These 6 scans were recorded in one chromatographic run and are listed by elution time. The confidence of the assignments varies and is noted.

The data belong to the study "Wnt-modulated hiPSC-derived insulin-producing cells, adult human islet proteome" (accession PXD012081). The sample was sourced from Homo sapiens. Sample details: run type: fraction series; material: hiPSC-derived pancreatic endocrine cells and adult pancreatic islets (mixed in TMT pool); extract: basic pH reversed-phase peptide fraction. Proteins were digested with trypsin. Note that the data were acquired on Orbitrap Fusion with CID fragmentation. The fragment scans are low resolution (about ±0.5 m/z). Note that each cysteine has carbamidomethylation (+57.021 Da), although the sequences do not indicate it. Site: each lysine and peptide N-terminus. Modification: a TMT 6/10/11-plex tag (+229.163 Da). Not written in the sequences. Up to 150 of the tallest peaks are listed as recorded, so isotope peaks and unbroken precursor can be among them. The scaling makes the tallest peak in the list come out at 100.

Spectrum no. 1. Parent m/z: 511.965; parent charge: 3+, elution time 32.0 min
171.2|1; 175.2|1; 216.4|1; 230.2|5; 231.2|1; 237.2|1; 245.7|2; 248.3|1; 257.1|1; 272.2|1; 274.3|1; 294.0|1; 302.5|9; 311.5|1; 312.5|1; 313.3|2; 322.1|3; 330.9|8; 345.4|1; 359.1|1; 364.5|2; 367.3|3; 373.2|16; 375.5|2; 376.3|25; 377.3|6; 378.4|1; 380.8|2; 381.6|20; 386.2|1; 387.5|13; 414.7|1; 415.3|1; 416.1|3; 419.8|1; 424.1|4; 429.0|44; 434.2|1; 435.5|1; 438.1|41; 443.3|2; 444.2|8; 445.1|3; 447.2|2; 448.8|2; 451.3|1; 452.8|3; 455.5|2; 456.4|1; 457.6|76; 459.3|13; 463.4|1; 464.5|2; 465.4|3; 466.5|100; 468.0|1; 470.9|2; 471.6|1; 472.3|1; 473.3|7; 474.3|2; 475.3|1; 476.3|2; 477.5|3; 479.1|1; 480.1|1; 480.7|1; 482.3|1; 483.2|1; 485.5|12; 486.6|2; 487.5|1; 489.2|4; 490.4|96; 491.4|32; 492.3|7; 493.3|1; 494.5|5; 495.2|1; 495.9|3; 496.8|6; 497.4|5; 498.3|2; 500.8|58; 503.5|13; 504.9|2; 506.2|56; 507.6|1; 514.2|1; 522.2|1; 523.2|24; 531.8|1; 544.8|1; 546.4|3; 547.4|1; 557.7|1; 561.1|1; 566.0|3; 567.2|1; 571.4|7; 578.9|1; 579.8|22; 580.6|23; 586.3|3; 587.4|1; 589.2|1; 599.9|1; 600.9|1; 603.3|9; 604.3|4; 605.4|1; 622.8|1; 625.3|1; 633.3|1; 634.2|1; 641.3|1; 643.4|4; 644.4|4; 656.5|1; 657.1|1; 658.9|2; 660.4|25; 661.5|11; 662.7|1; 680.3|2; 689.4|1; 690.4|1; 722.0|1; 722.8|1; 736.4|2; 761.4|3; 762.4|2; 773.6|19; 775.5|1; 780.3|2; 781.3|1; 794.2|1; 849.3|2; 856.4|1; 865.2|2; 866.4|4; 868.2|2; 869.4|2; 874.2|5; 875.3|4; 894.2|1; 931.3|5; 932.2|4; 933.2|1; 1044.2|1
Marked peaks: nothing assigned
Peptide call: no reliable match

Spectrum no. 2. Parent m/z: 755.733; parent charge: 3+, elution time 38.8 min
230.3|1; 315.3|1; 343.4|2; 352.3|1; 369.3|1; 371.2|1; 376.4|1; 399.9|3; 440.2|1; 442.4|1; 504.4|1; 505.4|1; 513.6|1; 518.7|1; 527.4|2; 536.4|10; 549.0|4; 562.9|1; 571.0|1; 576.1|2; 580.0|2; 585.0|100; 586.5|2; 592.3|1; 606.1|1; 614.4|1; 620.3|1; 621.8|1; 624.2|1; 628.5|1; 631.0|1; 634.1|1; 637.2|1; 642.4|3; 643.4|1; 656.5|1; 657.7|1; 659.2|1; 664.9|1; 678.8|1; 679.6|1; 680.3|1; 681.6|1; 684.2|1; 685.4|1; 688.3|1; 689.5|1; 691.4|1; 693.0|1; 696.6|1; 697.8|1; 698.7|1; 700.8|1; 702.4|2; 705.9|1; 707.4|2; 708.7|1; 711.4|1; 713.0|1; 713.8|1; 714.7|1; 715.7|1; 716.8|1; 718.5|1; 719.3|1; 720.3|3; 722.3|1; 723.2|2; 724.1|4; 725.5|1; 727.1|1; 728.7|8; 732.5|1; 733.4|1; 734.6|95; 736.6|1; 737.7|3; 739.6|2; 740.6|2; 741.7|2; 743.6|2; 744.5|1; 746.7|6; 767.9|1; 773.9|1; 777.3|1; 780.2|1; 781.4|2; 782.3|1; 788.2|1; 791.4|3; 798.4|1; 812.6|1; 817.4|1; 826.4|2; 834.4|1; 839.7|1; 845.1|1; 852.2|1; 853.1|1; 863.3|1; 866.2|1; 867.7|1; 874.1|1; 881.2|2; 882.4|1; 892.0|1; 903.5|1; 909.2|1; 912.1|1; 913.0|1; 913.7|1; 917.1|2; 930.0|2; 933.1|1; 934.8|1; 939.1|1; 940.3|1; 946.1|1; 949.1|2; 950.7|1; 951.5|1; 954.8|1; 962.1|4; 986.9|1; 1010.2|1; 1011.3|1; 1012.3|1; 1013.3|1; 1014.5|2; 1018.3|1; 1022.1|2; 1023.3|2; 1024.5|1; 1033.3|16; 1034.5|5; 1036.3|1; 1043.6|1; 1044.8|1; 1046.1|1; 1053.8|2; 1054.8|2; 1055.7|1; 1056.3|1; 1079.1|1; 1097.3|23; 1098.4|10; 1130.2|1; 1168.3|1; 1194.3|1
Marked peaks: 1097.3 -> y11, 734.6 -> y15 2+, 962.1 -> y19 2+, 642.4 -> b4, 399.9 -> b5 2+, 791.4 -> b14 2+, 949.1 -> b17 2+, 781.4 -> b5-NH3, 585.0 -> b9 2+ or y17 3+, 643.4 -> b4 isotope, 782.3 -> b5-NH3 isotope, 1098.4 -> y11 isotope
Peptide call: IVAERPGTN(+0.98)STGPAPM(+15.99)APPR
ID confidence: 0.90

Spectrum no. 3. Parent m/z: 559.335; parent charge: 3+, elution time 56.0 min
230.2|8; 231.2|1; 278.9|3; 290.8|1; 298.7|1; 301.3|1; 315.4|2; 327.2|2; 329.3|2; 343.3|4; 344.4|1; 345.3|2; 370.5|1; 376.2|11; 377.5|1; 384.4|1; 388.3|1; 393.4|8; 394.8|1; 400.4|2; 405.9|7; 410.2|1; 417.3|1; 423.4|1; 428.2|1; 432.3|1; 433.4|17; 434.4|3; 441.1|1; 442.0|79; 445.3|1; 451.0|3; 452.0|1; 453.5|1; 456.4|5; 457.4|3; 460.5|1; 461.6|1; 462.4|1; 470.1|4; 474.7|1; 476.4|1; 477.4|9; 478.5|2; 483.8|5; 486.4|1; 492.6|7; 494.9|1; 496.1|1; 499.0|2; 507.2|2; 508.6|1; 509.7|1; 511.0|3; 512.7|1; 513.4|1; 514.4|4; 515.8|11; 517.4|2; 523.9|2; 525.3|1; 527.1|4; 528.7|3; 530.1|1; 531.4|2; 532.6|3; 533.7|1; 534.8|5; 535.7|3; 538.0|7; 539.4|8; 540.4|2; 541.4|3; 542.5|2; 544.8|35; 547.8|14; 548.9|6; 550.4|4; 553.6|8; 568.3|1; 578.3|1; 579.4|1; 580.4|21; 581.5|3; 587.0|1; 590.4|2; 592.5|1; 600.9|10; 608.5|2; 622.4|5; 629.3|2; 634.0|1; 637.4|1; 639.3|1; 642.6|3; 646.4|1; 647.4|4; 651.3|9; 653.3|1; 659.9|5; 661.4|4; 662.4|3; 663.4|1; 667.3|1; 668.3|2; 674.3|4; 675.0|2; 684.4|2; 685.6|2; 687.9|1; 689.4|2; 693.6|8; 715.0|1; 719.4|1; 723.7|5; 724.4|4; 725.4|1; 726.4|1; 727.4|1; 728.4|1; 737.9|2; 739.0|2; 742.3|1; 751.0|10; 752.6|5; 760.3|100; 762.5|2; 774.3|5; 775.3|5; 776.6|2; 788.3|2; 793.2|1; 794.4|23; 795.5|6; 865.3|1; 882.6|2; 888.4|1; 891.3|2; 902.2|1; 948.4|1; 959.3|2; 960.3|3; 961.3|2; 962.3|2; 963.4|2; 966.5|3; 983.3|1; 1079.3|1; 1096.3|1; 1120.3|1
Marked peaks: 376.2 -> y1, 433.4 -> y2, 580.4 -> y3, 794.4 -> y5, 400.4 -> b2, 882.6 -> b7, 442.0 -> b7 2+, 622.4 -> b10 2+, 651.3 -> b11 2+, 434.4 -> y2 isotope, 581.5 -> y3 isotope, 795.5 -> y5 isotope
Peptide call: VARPGGDTIFGK
ID confidence: 0.99

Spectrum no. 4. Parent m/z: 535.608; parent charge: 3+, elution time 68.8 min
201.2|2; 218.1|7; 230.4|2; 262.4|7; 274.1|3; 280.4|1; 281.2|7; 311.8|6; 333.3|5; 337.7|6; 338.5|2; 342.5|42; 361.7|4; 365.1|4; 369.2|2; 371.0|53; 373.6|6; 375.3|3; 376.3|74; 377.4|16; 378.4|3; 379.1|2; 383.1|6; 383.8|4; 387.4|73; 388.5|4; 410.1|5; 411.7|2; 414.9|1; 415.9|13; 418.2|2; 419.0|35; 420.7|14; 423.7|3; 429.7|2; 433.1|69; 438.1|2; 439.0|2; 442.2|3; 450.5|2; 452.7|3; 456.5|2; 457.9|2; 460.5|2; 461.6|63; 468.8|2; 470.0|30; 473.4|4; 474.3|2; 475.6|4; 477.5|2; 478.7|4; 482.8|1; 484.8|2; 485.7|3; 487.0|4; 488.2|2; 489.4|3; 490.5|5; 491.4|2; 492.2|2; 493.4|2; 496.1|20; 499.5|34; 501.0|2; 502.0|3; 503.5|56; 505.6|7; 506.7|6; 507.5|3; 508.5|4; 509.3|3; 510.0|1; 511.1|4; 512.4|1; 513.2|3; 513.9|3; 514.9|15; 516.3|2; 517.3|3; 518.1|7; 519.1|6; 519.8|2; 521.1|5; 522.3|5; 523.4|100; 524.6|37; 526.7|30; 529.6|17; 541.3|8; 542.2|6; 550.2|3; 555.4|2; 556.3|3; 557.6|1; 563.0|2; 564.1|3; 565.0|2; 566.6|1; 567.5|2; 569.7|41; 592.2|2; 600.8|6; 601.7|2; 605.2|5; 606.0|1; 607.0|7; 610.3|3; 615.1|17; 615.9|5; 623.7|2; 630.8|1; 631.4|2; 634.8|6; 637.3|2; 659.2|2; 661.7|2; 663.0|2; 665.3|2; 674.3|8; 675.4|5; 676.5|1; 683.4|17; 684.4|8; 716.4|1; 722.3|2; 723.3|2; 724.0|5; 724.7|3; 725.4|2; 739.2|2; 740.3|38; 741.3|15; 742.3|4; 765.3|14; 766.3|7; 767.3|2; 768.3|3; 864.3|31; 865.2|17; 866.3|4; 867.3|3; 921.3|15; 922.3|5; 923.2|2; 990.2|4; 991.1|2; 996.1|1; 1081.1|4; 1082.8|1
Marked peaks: 376.3 -> y1, 523.4 -> y2, 683.4 -> y3, 342.5 -> y3 2+, 740.3 -> y4, 371.0 -> y4 2+, 420.7 -> y5 2+, 605.2 -> b3, 765.3 -> b4, 864.3 -> b5, 433.1 -> b5 2+, 921.3 -> b6, 461.6 -> b6 2+, 541.3 -> b7 2+, 615.1 -> b8 2+, 529.6 -> parent-H2O 3+, 377.4 -> y1 isotope, 524.6 -> y2 isotope, 606.0 -> b3 isotope, 684.4 -> y3 isotope, 741.3 -> y4 isotope, 766.3 -> b4 isotope, 865.2 -> b5 isotope, 922.3 -> b6 isotope
Peptide call: IM(+15.99)DCVGCFK via the M+1 peak
ID confidence: 0.99

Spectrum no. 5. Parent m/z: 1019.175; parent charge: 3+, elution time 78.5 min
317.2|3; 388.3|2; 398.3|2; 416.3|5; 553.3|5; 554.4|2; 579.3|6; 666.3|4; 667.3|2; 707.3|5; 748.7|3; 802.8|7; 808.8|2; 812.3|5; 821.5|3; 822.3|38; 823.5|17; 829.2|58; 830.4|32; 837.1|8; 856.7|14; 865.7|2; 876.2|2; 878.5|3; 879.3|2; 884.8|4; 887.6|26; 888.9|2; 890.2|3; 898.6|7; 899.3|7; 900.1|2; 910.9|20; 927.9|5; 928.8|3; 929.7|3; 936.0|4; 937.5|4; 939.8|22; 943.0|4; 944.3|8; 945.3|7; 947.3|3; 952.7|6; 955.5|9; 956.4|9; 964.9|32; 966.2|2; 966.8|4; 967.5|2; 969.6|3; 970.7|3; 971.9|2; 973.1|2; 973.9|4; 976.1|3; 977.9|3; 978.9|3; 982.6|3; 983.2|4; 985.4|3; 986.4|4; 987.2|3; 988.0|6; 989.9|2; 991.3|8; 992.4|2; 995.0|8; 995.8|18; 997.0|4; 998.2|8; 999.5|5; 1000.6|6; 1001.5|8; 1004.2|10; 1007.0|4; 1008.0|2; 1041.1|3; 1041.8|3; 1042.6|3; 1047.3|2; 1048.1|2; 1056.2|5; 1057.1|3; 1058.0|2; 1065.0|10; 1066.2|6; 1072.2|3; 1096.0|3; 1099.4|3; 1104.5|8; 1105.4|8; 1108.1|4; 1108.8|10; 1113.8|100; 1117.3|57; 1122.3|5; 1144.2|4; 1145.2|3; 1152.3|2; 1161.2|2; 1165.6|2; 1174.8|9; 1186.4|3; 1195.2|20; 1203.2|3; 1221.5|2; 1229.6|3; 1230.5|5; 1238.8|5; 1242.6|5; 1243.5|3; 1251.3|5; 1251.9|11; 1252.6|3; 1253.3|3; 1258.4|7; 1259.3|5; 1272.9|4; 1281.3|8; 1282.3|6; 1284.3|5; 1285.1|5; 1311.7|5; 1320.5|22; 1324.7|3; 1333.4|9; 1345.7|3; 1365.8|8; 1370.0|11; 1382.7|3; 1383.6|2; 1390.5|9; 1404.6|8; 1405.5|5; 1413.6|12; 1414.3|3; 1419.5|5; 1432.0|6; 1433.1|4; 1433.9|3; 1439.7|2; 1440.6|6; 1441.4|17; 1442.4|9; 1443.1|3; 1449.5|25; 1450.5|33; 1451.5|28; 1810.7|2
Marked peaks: 553.3 -> y4, 666.3 -> y5, 829.2 -> y6, 944.3 -> y7, 1258.4 -> y10, 837.1 -> y12 2+, 887.6 -> y13 2+, 995.8 -> y15 2+, 1117.3 -> y17 2+, 1174.8 -> y18 2+, 1320.5 -> y20 2+, 1370.0 -> y21 2+, 579.3 -> b3, 707.3 -> b4, 822.3 -> b5, 1152.3 -> b8, 1281.3 -> b9, 956.4 -> b13 2+, 1113.8 -> b16 2+, 1195.2 -> b17 2+, 1251.9 -> b18 2+, 1333.4 -> b19 2+, 1390.5 -> b20 2+, 554.4 -> y4 isotope, 823.5 -> b5 isotope, 830.4 -> y6 isotope, 1259.3 -> y10 isotope, 1282.3 -> b9 isotope
Peptide call: SVYQDNESETGKNSIDYIYNTR via the M+1 peak
ID confidence: 0.95

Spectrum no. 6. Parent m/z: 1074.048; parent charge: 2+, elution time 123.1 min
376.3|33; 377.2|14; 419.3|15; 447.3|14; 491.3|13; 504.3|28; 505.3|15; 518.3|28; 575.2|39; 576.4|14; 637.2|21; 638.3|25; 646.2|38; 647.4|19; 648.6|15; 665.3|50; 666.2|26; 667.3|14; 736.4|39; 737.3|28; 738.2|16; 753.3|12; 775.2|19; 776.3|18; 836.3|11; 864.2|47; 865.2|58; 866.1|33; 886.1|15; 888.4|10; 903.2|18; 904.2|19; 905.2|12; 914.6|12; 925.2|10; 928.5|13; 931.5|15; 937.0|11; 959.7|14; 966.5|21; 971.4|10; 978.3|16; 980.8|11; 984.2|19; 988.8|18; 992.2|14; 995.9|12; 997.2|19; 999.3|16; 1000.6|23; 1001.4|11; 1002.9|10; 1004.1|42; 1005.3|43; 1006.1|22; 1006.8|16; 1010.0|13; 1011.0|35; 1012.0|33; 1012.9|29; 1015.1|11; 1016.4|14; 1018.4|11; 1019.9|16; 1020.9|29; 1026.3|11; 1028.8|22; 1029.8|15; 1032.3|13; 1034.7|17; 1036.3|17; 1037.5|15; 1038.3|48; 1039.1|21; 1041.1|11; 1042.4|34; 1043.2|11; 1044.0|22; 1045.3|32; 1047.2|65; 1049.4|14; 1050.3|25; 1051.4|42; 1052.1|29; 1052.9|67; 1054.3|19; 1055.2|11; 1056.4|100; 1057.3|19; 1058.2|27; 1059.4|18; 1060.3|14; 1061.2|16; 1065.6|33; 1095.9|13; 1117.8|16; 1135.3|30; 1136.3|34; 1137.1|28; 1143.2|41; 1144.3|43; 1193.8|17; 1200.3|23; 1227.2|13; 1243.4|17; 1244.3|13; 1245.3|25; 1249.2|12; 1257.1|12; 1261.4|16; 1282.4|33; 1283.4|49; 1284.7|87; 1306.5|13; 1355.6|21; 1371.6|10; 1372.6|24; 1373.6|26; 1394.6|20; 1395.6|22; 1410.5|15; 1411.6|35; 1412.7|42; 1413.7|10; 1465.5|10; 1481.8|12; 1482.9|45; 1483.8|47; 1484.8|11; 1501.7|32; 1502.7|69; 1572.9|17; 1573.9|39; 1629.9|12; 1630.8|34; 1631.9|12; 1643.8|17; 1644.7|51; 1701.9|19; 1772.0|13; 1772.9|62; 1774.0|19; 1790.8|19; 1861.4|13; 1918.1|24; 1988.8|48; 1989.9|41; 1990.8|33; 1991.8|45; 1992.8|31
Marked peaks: 376.3 -> y1, 504.3 -> y2, 575.2 -> y3, 646.2 -> y4, 775.2 -> y5, 904.2 -> y6, 1005.3 -> y7, 1136.3 -> y8, 1283.4 -> y9, 1411.6 -> y10, 1482.9 -> y11, 447.3 -> b2, 518.3 -> b3, 665.3 -> b4, 736.4 -> b5, 864.2 -> b6, 1243.4 -> b9, 1372.6 -> b10, 1501.7 -> b11, 1643.8 -> b13, 637.2 -> a4, 836.3 -> a6, 576.4 -> y3 isotope, 666.2 -> b4 isotope, 905.2 -> y6 isotope, 1006.1 -> y7 isotope, 1244.3 -> b9 isotope, 1373.6 -> b10 isotope, 1483.8 -> y11 isotope
Peptide call: GCAFAQFMTQ(+0.98)EAAQK
ID confidence: 0.50
Alternatives: GCAFAQ(+0.98)FMTQEAAQK, probability 0.40